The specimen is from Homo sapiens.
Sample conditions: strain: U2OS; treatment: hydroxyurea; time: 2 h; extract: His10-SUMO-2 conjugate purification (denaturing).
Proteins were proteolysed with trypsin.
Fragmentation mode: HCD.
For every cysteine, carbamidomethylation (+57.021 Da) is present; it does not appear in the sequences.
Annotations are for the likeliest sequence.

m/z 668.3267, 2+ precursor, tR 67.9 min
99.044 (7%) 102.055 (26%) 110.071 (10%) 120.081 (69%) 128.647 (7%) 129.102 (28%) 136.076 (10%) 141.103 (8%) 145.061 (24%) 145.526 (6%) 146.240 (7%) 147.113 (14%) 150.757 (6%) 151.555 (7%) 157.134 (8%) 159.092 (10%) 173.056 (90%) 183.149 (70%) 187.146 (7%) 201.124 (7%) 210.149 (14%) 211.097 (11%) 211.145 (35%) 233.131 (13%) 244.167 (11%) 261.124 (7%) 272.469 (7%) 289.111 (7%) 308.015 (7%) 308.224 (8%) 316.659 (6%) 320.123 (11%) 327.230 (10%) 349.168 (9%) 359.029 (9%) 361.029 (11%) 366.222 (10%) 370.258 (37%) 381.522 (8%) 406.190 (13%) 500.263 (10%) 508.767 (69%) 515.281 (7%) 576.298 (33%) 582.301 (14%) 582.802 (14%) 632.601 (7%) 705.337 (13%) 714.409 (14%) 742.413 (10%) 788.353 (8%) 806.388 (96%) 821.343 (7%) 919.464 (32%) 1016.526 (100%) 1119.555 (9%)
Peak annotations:
ion	m/z
imm. E	102.055
imm. F	120.081
y1-H2O	129.102
a1	145.061
y1	147.113
b1	173.056
PI-CO internal	183.149
PI internal	211.145
b2	320.123
y3	349.168
y4	406.190
y10²⁺	508.767
y6	576.298
y11²⁺	582.301
y11²⁺ 13C	582.802
y7	705.337
y8	806.388
y9	919.464
y10	1016.526
Best hit: (carb)-EFPITEAVGSDK
Conf.: 99%
PTMs: carbamylation on the N-terminus | Chemical formula: C58H90N14O22 | Monoisotopic mass: 1334.6354 Da | Precursor error: +2.6 ppm | Matched intensity: 68% | Protein: Mis18-binding protein 1 (MIS18BP1, Q6P0N0) | Position in protein: 851-862 | Organism: Homo sapiens